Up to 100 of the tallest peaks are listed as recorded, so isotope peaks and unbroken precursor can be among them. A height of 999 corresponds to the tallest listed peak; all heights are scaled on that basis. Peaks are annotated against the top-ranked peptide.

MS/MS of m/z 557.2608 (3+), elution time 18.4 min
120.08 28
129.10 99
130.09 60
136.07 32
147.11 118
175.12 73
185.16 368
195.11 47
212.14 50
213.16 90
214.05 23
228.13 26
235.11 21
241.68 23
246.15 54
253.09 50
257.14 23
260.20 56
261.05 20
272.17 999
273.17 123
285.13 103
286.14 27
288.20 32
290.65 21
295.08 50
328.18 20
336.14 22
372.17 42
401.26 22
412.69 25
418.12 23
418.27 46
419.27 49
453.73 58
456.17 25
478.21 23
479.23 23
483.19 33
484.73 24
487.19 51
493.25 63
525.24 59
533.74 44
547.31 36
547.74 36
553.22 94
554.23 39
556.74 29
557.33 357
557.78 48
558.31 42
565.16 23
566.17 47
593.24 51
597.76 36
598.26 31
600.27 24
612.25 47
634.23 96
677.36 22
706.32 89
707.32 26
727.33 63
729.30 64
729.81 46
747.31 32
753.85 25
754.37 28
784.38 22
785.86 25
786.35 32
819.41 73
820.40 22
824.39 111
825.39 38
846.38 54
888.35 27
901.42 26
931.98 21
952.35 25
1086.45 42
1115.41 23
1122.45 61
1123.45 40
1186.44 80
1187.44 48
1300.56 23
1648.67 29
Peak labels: 175.12 -> y1 +R, 272.17 -> y2 +P, 727.33 -> y6, 824.39 -> y7 +P, 412.69 -> y7^2, 1086.45 -> y9 +DM(ox), 612.25 -> y10^2 +H, 729.30 -> y12^2 +AY, 785.86 -> y13^2 +I, 213.16 -> b2 +VI, 846.38 -> b7, 753.85 -> y13-CH4SO^2, 185.16 -> a2, 195.11 -> PP internal, 235.11 -> AY internal, 253.09 -> HD internal, 372.17 -> AYH internal, 456.17 -> PQDD internal, 487.19 -> AYHD internal, 553.22 -> PPQDD internal, 136.07 -> Y immonium, 273.17 -> y2 M+1, 554.23 -> PPQDD internal M+1, 729.81 -> y12^2 M+1, 825.39 -> y7 M+1
Proposed sequence: VIAYHDM(ox)PPQDDPR
Confidence: secure, 99%
Theoretical neutral mass: 1668.7566 Da
Precursor mass error: +2.4 ppm
Bonds covered: 8 of 13
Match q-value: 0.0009
Protein: DUF4210 domain-containing protein (B0001.3, Q17412)
Residues: 169-182
Taxon: Caenorhabditis elegans

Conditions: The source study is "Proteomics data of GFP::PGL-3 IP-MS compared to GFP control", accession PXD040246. The sample was obtained from Caenorhabditis elegans. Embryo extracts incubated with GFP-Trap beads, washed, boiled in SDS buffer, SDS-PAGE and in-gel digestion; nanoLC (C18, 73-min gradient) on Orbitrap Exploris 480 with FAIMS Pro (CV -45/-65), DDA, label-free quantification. Sample conditions: material: embryos; treatment: heat stress (26 °C); extract: GFP-Trap immunoprecipitation. Peptides were produced with trypsin as the protease. How were the spectra acquired? On Orbitrap Exploris 480, using HCD.